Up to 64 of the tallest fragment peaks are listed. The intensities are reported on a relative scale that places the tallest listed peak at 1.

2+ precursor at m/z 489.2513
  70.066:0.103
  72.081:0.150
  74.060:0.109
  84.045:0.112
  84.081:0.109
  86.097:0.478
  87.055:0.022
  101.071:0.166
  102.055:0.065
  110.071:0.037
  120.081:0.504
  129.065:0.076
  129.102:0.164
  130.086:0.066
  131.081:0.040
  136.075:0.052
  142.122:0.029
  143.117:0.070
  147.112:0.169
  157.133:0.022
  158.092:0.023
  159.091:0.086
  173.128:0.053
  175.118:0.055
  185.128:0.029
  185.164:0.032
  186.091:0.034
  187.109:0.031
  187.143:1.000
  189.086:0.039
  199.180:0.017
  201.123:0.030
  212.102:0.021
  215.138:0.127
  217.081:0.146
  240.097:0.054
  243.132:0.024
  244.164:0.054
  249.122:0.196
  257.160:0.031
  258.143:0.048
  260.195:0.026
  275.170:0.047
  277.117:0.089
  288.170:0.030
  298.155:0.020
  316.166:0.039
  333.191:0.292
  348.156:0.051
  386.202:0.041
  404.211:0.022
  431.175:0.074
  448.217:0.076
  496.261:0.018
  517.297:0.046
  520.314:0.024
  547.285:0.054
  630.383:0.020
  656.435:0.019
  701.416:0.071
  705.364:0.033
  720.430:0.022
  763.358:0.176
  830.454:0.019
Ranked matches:
1. TLSEVDWK, very strong
Modifications: none
Calculated mass: 976.4866 Da
Cleavages seen: 5 of 7
Source protein: Uncharacterized protein (PTTT1_LOCUS48312, A0A8J9SEJ9)
Measured neutral mass: 976.488 Da
What each peak is:
72.081: V immonium
74.060: a_1
84.045: E-H2O immonium
84.081: K-NH3 immonium
86.097: L/I immonium
102.055: E immonium
129.102: y_1-H2O
130.086: y_1-NH3
147.112: y_1
159.091: W immonium
173.128: internal LS-CO
187.143: a_2
189.086: internal SE-CO
201.123: internal LS
215.138: b_2
217.081: internal SE
316.166: y_2-NH3
333.191: y_2
431.175: internal SEVD
448.217: y_3
547.285: y_4
763.358: y_6

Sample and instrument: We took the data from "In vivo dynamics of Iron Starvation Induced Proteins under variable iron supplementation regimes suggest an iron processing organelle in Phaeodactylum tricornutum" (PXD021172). The sample material stems from Phaeodactylum tricornutum. Sample conditions: material: cells. The digestion used trypsin. Spectrometer: Q Exactive Plus.